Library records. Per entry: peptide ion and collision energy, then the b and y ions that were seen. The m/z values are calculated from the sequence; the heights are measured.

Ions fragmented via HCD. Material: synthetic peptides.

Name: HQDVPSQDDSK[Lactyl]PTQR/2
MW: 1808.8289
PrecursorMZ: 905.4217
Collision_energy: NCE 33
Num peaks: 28
175.12 8 y1
266.12 26 b2
303.18 2 y2
381.15 39 b3
404.23 1 y3
452.23 18 y7++
480.22 34 b4
501.28 16 y4
577.27 1 b5
664.30 1 b6
665.82 4 y11++
701.39 3 y5
715.35 1 y12++
788.43 25 y6
792.36 1 b7
836.89 1 y14++
903.45 14 y7
907.39 1 b8
1018.48 6 y8
1022.42 2 b9
1109.45 1 b10
1146.54 3 y9
1233.57 9 y10
1309.57 3 b11
1330.62 100 y11
1429.69 16 y12
1544.72 25 y13
1672.78 5 y14

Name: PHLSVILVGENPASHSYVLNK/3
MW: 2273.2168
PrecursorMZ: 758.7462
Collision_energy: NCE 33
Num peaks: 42
147.11 14 y1
235.12 100 b2
261.16 27 y2
348.20 14 b3
374.24 14 y3
380.74 3 b7++
430.27 3 b8++
430.73 4 y7++
435.24 7 b4
473.31 6 y4
474.25 5 y8++
534.30 15 b5
558.30 18 y10++
580.33 2 b11++
615.32 7 y11++
636.37 4 y5
647.39 24 b6
708.35 6 y13++
723.40 11 y6
757.88 7 y14++
760.47 22 b7
814.43 6 y15++
819.93 2 b16++
859.54 10 b8
860.46 10 y7
870.97 7 y16++
901.47 4 b17++
916.56 5 b9
920.50 3 y17++
947.49 16 y8
951.00 2 b18++
964.02 7 y18++
1018.53 5 y9
1020.56 5 y19++
1045.60 8 b10
1115.58 30 y10
1159.65 6 b11
1229.63 7 y11
1358.67 4 y12
1415.69 21 y13
1514.76 6 y14
1627.84 3 y15

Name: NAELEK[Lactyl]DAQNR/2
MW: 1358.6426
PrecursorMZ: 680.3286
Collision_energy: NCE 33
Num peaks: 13
175.12 46 y1
186.09 74 b2
289.16 15 y2
315.13 67 b3
417.22 11 y3
428.21 7 b4
488.26 50 y4
523.27 5 y8++
603.28 63 y5
803.40 73 y6
932.44 100 y7
1045.53 96 y8
1174.57 49 y9

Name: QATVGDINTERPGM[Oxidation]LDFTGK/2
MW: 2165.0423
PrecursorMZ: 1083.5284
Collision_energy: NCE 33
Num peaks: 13
147.11 33 y1
200.10 100 b2
204.13 65 y2
301.15 61 b3
305.18 90 y3
452.25 70 y4
567.28 21 y5
797.90 17 y14++
1019.50 15 y19++
1185.59 32 b11
1481.71 33 y13
1594.79 17 y14
1714.81 23 b16